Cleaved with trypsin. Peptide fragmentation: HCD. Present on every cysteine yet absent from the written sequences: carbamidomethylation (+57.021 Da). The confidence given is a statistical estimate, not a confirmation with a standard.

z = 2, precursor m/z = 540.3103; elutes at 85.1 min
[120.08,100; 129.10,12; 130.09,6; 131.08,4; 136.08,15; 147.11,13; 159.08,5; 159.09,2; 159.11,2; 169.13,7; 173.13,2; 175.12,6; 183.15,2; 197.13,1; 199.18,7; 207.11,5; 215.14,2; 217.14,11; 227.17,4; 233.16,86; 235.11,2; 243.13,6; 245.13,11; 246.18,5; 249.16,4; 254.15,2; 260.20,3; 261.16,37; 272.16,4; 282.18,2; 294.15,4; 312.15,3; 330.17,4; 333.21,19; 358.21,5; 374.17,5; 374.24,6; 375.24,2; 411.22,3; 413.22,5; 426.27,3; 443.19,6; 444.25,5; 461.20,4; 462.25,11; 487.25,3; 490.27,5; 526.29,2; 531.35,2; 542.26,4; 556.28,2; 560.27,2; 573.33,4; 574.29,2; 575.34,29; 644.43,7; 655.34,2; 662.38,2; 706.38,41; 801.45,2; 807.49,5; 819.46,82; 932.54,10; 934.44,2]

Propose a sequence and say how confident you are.
1. FLLMLQ[+0.9840]SVK (0.99)

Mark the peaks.
imm F	120.08
y1-H2O	129.10
y1-NH3	130.09
y1	147.11
int. LL-CO	199.18
int. LQ[+0.9840]-CO	215.14
int. LM-CO	217.14
int. LL	227.17
a2	233.16
int. LQ[+0.9840]	243.13
int. LM	245.13
y2	246.18
b2	261.16
int. LQ[+0.9840]S-H2O	312.15
int. LQ[+0.9840]S	330.17
y3	333.21
int. LLM	358.21
int. MLQ[+0.9840]	374.17
b3	374.24
y4-H2O	444.25
int. MLQ[+0.9840]S	461.20
y4	462.25
int. LMLQ[+0.9840]	487.25
y5	575.34
y6	706.38
y7-H2O	801.45
y7	819.46
y8	932.54

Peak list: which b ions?
b2 and b3.

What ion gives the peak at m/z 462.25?
m/z 462.25 = y4; the last 4 residues (QSVK), charge 1+.